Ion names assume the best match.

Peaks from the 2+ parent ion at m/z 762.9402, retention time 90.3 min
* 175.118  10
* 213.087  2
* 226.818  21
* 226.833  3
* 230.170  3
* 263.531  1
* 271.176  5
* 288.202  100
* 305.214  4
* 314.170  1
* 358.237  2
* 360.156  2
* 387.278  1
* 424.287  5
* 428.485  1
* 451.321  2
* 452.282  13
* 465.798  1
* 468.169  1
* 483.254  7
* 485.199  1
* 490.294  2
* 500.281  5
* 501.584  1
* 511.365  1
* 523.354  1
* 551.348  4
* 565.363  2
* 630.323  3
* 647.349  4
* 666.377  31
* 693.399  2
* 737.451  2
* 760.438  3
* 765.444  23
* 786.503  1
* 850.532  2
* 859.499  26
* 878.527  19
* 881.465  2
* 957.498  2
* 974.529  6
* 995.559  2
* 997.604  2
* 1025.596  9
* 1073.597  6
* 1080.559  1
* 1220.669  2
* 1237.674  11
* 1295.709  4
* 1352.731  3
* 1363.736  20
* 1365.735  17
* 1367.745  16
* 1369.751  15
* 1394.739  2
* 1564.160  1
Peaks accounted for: 175.118 y1 +R | 288.202 y2 +I | 500.281 y4 +PD | 647.349 y5 +F | 760.438 y6 +I | 859.499 y7 +V | 974.529 y8 +D | 1073.597 y9 +V | 452.282 b1 +[TMTpro]-F | 551.348 b2 +V | 666.377 b3 +D | 765.444 b4 +V | 878.527 b5 +I | 1025.596 b6 +F | 1237.674 b8 +PD | 271.176 y2-NH3 | 483.254 y4-NH3 | 630.323 y5-NH3 | 957.498 y8-NH3 | 424.287 a1 | 523.354 a2 | 737.451 a4 | 850.532 a5 | 997.604 a6 | 213.087 int. PD | 314.170 int. VDV | 360.156 int. FPD | 305.214 intact tag
Sequences that fit:
- [TMTpro]-FVDVIFPDIR 0.99
Formula: C67[13C]7H114N14[15N]2O18
Intensity explained: 70%
Bond coverage: 8 of 9
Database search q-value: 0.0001
Residues the ladder does not order: P7-D8

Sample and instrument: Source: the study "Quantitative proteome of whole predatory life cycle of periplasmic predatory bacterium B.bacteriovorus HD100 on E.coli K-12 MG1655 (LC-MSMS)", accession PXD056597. Source organism: Bdellovibrio bacteriovorus HD100. Sample conditions: strain: HD100 and K-12 MG1655; material: cell pellet; genotype: wild type; medium: Ca/HEPES buffer. The digesting enzyme was trypsin. Mass spectrometer: Orbitrap Fusion Lumos.